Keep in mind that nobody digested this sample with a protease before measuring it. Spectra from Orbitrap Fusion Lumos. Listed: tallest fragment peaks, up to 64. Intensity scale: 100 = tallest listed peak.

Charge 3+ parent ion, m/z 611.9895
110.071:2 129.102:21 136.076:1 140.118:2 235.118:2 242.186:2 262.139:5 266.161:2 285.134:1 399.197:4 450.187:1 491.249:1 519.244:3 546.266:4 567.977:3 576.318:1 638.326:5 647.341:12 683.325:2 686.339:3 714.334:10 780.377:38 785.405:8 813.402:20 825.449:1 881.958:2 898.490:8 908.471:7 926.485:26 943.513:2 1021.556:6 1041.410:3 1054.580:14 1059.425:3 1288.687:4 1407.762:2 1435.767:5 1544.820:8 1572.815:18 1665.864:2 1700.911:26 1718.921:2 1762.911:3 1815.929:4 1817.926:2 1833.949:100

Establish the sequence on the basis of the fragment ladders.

Precursor (3+) at m/z 611.9895: neutral mass 1832.947 Da.

The y ladder begins at 19.018 (water plus a proton) and is read from the C-terminus:
y2 262.139: +243.121 = a mass that would fit D + K, or R + S
y3 399.197: +137.058 = H
y4 546.266: +147.069 = F
y5 683.325: +137.059 = H
y6 780.377: +97.052 = P
y7 908.471: +128.094 = K
y8 1021.556: +113.085 = L/I
y? 1665.864: +644.308 = residues not identified by this step
y? 1762.911: +97.047 = P
Remaining mass between the last y ion and MH+: 71.04 = A

b ions, from the N-terminus, starting at a proton (1.007):
b? 714.334: +713.327 = residues not identified by this step
b? 813.402: +99.068 = V
b? 926.485: +113.083 = L/I
b? 1054.580: +128.095 = K
b? 1288.687: +234.107 = a mass that would fit A + Y, or F + S, or H + P
b? 1435.767: +147.080 = F
b? 1572.815: +137.048 = H
b? 1700.911: +128.096 = K
Step from the final b ion to the whole peptide (MH+ - H2O): 115.03 = D

The complement of y 1665.864 lies 545.24 from b 714.334: residues not identified by this step

Reading, N- to C-terminus: AP<gap 545.24>VLKPHFHKD (unresolved stretches are given as masses). Read L as L or I.

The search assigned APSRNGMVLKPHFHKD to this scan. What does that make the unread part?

545.24 Da is SRNGM, whose residues add up to 545.238.
The whole peptide comes to 1832.947 Da, against 1832.947 measured.

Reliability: 0.99
Labelled peaks: 262.139 y(2); 399.197 y(3); 546.266 y(4); 683.325 y(5); 780.377 y(6); 908.471 y(7); 1021.556 y(8); 1665.864 y(14); 1762.911 y(15); 881.958 y(15)^2; 714.334 b(7); 813.402 b(8); 926.485 b(9); 1054.580 b(10); 576.318 b(11)^2; 1288.687 b(12); 1435.767 b(13); 1572.815 b(14); 1700.911 b(15); 686.339 a(7); 785.405 a(8); 898.490 a(9); 1407.762 a(13); 1544.820 a(14); 1833.949 precursor; 235.118 int. PH; 242.186 int. LK; 266.161 int. HK; 285.134 int. HF; 519.244 int. PHFH; 647.341 int. PHFHK; 110.071 imm H